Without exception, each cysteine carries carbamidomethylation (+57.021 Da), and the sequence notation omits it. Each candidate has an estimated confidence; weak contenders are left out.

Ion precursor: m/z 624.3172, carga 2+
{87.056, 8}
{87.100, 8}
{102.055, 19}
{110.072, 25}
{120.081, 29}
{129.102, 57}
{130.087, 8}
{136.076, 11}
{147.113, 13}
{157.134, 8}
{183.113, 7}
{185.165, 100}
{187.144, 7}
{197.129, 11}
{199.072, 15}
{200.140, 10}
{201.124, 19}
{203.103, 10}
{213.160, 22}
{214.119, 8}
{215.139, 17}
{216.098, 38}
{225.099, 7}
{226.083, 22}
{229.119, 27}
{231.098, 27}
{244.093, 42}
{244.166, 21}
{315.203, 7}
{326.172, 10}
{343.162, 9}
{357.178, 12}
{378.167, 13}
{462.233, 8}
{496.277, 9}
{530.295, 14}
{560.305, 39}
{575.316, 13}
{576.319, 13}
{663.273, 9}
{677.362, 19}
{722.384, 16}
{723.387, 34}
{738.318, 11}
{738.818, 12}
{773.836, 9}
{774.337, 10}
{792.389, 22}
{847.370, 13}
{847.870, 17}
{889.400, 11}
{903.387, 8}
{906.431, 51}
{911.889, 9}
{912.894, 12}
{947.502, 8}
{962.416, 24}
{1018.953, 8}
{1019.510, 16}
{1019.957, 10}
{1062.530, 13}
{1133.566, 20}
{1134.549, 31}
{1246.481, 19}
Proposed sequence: none found
Precursor neutral mass: 1246.620 Da

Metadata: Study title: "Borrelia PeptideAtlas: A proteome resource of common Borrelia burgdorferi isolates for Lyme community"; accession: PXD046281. The sample is from Borreliella burgdorferi. The sample: run type: fraction series; strain: B31-5A4; extract: total proteome, high pH reversed-phase fractionation; fraction: fraction 1.